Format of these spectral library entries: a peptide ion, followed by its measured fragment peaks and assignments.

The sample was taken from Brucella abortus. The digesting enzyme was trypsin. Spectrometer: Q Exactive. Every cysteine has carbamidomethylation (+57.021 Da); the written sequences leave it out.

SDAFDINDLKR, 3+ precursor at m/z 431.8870
BEGIN PEAKS
120.0814 100 = immonium F
129.1031 13
131.0820 10
157.0614 37
173.1290 70
175.0975 45
191.1186 27
201.1240 43
203.0669 32 = b2
219.1442 34
247.1453 5
258.1460 9
260.1972 10
263.1030 12
282.1813 10
334.1427 13 = internal-DAF
344.9779 15
345.9767 9
357.2143 9 = internal-DLK
359.0781 16
360.0299 16
361.0271 61
366.6884 5
379.7325 10 = y6 2+
416.2992 15 = y3
419.2402 15
436.2304 12
437.2459 18 = y7 2+
515.3550 5
531.3255 16 = y4
533.2452 9
550.2743 54
616.4044 35
628.3425 10 = y5-NH3
645.3694 48 = y5
663.3589 69
745.4647 9
758.4513 25 = y6
763.4698 15
873.4821 44 = y7
END PEAKS
Confidence: 0.99

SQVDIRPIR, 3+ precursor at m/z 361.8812
BEGIN PEAKS
158.0926 1 = y1-NH3
164.0345 1
175.1195 11 = y1
181.0607 6
183.1203 6
199.0712 3 = b2-NH3
201.1242 1
212.6116 2
216.0982 9 = b2
253.1671 5
270.1927 2 = y2-H2O
271.1822 4 = y4 2+
319.2117 2 = y5-NH3 2+
327.7247 100 = y5 2+
340.5261 3
366.1308 3
385.2545 17 = y3
385.7411 3
434.7729 18 = y7 2+
452.3347 3
480.3282 2 = internal-IRPI
490.2890 19 = y8-NH3 2+
498.8011 4 = y8 2+
507.3070 1
524.3319 5 = y4-NH3
637.4155 3 = y5-NH3
752.4393 4 = y6-NH3
777.4584 1
END PEAKS
Confidence: 0.99

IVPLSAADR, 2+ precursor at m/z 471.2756
BEGIN PEAKS
129.1023 11
130.0875 4
136.0627 6
147.1130 5
175.1198 21 = y1
183.1498 53 = internal-PL-CO
184.1098 3
185.1653 43 = a2
211.1443 20 = internal-PL
213.1603 11 = b2
260.1980 4
356.1934 10 = y7-H2O 2+
365.1973 33 = y7 2+
384.1535 3
432.2218 4 = y4
444.2930 5
519.2527 100 = y5
632.3380 37 = y6
729.3909 86 = y7
END PEAKS
Confidence: 0.99

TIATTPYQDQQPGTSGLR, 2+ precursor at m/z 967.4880
BEGIN PEAKS
129.1028 13
147.1134 13
187.1443 22 = a2
215.1392 20 = b2
218.1502 44
333.1788 12
434.2273 13
470.2623 13 = b5-H2O
521.2590 27 = y10-NH3 2+
533.3044 13 = y5
632.2854 14
649.3154 22
687.3778 51 = y7
723.8557 22 = y13 2+
815.4414 16 = y8
843.4494 11
844.4199 14
849.4339 12
853.4182 16
915.4888 16
928.5356 13
943.4944 21 = y9
956.5337 32
958.0162 28
958.5021 44
1058.5350 16 = y10
1084.5898 24
1185.6451 14
1186.6045 19 = y11
1256.7090 20
1284.7114 33
1384.7675 11
1410.6907 11
1412.7693 22
1446.7008 100 = y13
1481.7306 13
1499.8026 12
1547.7545 13 = y14
1568.7761 14
1715.8831 42
END PEAKS
Confidence: 0.99

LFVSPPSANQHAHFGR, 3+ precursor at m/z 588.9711
BEGIN PEAKS
120.0813 65 = immonium F
157.0977 24 = internal-SP-CO
175.1191 12 = y1
185.0923 11 = internal-SP
187.1085 10 = internal-VS
201.1237 8
210.9606 11
219.1495 4
221.1288 12
229.1185 4
232.1399 8 = y2
233.1644 91 = a2
261.1604 59 = b2
379.2115 13 = y3
407.8657 4
440.2191 18
516.2673 15 = y4
532.2455 7
557.7790 16
562.7726 10 = y10 2+
587.3081 14 = y5
602.7854 12 = y11-NH3 2+
611.2979 44 = y11 2+
650.8166 4 = y12-H2O 2+
651.3154 13 = y12-NH3 2+
659.8252 100 = y12 2+
679.3136 15
703.3403 18 = y13 2+
703.8438 19 = y13 2+ isotope
724.3672 13 = y6
752.8737 4 = y14 2+
792.3986 4
852.4218 7 = y7
928.4720 4
950.4757 22
966.4625 9 = y8
1037.4878 8
1124.5345 16 = y10
1221.5878 41 = y11
1223.5795 10
END PEAKS
Confidence: 0.99

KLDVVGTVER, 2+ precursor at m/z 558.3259
BEGIN PEAKS
120.0815 6
129.1028 77
158.0933 4 = y1-NH3
175.1198 27 = y1
183.1503 4
191.1191 5
197.1654 12
199.1086 16
214.1920 5 = a2
224.1757 9 = b2-H2O
225.1607 4 = b2-NH3
227.1033 13
242.1855 8 = b2
284.1256 5
287.1362 4 = y2-NH3
339.2052 5 = b3-H2O
340.1897 6 = b3-NH3
355.1633 6
357.2137 12 = b3
428.2885 7 = a4
439.2591 4 = b4-NH3
444.2210 20
449.2262 14
454.2328 6
456.2834 7 = b4
504.2802 5 = y4
527.3557 4 = a5
543.2921 7 = y5-H2O
544.2739 4 = y5-NH3
549.8125 5 = precursor-NH3 2+
555.3520 4 = b5
561.3036 44 = y5
660.3691 55 = y6
671.3488 33
759.4429 48 = y7
800.3910 17
874.4652 100 = y8
897.4454 12
987.5505 60 = y9
997.5235 7
END PEAKS
Confidence: 0.99